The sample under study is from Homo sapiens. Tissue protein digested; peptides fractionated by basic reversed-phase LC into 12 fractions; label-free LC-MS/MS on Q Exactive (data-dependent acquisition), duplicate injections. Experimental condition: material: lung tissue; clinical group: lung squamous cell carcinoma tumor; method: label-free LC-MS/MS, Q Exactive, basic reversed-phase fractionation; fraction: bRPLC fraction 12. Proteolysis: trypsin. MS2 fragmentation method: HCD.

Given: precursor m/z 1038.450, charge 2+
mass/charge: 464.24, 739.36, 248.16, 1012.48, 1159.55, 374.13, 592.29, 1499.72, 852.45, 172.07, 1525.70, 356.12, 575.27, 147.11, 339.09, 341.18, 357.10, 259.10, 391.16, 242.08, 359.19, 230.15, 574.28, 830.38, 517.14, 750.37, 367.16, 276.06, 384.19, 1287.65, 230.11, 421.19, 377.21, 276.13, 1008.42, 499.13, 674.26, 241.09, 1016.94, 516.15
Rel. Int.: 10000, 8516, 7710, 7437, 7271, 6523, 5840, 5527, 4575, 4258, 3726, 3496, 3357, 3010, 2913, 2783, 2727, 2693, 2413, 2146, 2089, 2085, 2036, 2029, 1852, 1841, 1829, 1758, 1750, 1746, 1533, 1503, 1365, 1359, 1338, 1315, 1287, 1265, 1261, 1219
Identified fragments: 147.11: y1, 248.16: y2, 377.21: y3, 464.24: y4, 592.29: y5, 739.36: y6, 852.45: y7, 1012.48: y8, 1159.55: y9, 172.07: b2, 259.10: b3, 374.13: b4, 230.15: y2-18, 359.19: y3-18, 574.28: y5-18, 575.27: y5-17, 1525.70: y12-17, 241.09: b3-18, 242.08: b3-17, 356.12: b4-18, 357.10: b4-17, 516.15: b5-18, 517.14: b5-17, 276.06: int(DC(cam)), 276.13: int(FQ), 384.19: int(PDK(carb)), 421.19: int(FC(cam)L)
Putative IDs:
- NGSDC(cam)PDK(carb)FC(cam)LFQSETK - 0.75
- (carb)-NGSDC(cam)PDKFC(cam)LFQSETK - 0.15
Source protein: Lactotransferrin (LTF, P02788)
Residues: 642-658
Observed mass: 2074.885 Da